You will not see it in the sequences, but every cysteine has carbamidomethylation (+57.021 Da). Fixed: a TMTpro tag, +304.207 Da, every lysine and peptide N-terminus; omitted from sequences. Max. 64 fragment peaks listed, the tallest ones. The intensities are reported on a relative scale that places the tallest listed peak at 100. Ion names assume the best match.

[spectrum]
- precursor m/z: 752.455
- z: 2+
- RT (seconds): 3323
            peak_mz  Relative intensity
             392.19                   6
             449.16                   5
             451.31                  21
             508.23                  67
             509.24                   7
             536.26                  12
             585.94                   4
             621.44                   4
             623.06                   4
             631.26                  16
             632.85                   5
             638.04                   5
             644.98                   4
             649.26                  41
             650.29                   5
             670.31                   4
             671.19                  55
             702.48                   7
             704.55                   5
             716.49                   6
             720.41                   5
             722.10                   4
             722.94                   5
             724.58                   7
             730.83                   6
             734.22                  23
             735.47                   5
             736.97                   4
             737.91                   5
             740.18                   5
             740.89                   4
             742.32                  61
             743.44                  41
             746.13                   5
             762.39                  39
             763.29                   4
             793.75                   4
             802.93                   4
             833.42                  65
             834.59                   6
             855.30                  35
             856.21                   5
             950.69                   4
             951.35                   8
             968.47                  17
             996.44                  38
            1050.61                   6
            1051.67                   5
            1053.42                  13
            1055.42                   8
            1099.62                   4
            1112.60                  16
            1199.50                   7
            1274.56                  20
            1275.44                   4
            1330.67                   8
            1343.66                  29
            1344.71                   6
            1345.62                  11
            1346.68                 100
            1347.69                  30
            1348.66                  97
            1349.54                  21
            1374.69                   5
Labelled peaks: b1 392.19, b2 449.16, y1 451.31, y2 or a3 508.23, b3 536.26, b4-H2O 631.26, b4 649.26, b4 iso1 650.29, y3 671.19, y4 742.32, b5 762.39, b5 iso1 763.29, b6 833.42, b6 iso1 834.59, y5 855.30, y5 iso1 856.21, y6 968.47, b7 996.44, b8 1053.42, y8 1112.60
Top candidate: SGSLIAYGK
Match confidence: almost certain, 99%
Chemical formula: C56[13C]14H116N12[15N]4O19
Cleavages seen: 8 of 8
Protein: NAD(P) transhydrogenase, mitochondrial (NNT, Q13423)
Protein positions: 754-762

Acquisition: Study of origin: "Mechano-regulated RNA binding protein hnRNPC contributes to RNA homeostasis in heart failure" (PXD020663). Sample: Homo sapiens. Digested with trypsin. Spectra from Orbitrap Fusion Lumos, fragmentation method CID. Fragment m/z values are accurate only to about 0.5.